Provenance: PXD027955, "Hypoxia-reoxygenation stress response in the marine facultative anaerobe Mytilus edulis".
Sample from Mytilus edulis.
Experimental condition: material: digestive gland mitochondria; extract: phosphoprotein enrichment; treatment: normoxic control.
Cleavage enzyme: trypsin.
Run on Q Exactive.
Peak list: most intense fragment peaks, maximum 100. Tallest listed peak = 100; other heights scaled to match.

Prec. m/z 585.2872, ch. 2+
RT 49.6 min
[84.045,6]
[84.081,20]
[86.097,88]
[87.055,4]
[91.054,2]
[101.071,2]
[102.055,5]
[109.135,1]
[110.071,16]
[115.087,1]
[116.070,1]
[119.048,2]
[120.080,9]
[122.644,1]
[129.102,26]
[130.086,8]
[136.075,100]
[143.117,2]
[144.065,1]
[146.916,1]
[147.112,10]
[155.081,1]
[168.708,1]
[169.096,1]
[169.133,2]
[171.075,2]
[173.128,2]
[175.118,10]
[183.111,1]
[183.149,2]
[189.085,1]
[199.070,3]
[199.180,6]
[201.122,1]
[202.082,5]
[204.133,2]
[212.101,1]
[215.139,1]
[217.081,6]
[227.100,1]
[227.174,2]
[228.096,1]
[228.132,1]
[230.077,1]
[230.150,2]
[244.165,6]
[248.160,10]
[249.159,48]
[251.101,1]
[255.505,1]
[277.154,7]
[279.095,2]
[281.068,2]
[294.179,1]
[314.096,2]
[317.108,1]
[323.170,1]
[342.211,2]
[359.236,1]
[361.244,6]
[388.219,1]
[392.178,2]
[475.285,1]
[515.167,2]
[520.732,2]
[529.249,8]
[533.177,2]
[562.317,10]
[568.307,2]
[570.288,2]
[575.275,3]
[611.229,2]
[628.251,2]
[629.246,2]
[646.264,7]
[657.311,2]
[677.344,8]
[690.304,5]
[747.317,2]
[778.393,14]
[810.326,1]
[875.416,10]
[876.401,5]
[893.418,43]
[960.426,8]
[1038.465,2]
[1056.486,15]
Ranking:
#1 LYDTDSNLTK	99%
Mods: none
Calculated monoisotopic mass: 1168.5612 Da
Precursor error: -1.1 ppm
Bonds covered: 9 of 9
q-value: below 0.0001
From protein: VTI1 (MEDL_18005, A0A8S3R2U7)
Position in protein: 351-360
Organism: Mytilus edulis
Neutral mass: 1168.560 Da
Fragment annotation: 147.112 -> y(1); 248.160 -> y(2); 361.244 -> y(3); 475.285 -> y(4); 562.317 -> y(5); 677.344 -> y(6); 778.393 -> y(7); 893.418 -> y(8); 1056.486 -> y(9); 277.154 -> b(2); 392.178 -> b(3); 129.102 -> y(1)-H2O; 130.086 -> y(1)-NH3; 230.150 -> y(2)-H2O; 1038.465 -> y(9)-H2O; 249.159 -> a(2); 189.085 -> int(DT-CO); 199.070 -> int(DT-H2O); 202.082 -> int(SN); 215.139 -> int(LT); 217.081 -> int(DT); 228.132 -> int(NL); 251.101 -> int(YD-CO); 279.095 -> int(YD); 317.108 -> int(DSN); 84.081 -> imm. K-NH3; 86.097 -> imm. L/I; 87.055 -> imm. N; 136.075 -> imm. Y